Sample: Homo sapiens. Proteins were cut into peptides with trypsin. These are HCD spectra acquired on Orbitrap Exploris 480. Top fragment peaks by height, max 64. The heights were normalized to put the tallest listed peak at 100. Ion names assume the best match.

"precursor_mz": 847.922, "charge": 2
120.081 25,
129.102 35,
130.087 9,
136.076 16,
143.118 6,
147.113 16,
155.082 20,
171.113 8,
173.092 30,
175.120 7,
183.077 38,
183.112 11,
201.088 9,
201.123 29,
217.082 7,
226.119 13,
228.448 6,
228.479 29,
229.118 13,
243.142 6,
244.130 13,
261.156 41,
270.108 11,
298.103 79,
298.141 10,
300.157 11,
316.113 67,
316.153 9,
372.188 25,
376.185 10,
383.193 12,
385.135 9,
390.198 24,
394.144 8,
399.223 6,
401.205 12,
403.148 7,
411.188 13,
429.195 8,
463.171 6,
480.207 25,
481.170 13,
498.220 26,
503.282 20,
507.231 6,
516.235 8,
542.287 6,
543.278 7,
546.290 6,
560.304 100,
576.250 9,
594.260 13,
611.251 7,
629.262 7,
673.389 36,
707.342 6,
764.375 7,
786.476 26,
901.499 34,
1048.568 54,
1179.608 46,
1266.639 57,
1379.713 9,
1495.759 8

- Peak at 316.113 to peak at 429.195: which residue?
  Peak-to-peak difference 113.082; matches leucine or isoleucine (L/I), residue mass 113.084.

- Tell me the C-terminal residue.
  Lysine, symbol K.

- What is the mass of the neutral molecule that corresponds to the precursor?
  1693.829 Da [(m/z − 1.00728) × 2].

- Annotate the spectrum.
  immonium F at 120.081, y1-18 at 129.102, y1-17 at 130.087, int(IG-28) at 143.118, y1 at 147.113, int(IG) at 171.113, a2 at 173.092, b2-18 at 183.077, int(LS-18) at 183.112, b2 at 201.088, int(LS) at 201.123, int(DL) at 229.118, y2-17 at 244.130, y2 at 261.156, b3-18 at 298.103, int(DLS-18) at 298.141, int(ADL) at 300.157, b3 at 316.113, int(DLS) at 316.153, y3-18 at 372.188, int(FDL) at 376.185, y3 at 390.198, int(MFD) at 394.144, int(DLIG) at 399.223, a4 at 401.205, b4-18 at 411.188, b4 at 429.195, b5-18 at 498.220, y4 at 503.282, int(MFDL) at 507.231, b5 at 516.235, y5-17 at 543.278, y5 at 560.304, b6-18 at 629.262, y6 at 673.389, y7 at 786.476, y8 at 901.499, y9 at 1048.568, y10 at 1179.608, y11 at 1266.639, y12 at 1379.713

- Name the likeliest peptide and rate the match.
  EADLSMFDLIGLENK
P(correct): 0.99

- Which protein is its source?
  E1A-binding protein p400 (EP400, Q96L91), residues 1407 to 1421.

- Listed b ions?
  b2, b3, b4 and b5.

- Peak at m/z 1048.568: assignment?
  m/z 1048.568 is assigned as y9, that is, the last 9 residues (FDLIGLENK), charge 1+.

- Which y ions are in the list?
  y1, y2, y3, y4, y5, y6, y7, y8, y9, y10, y11 and y12.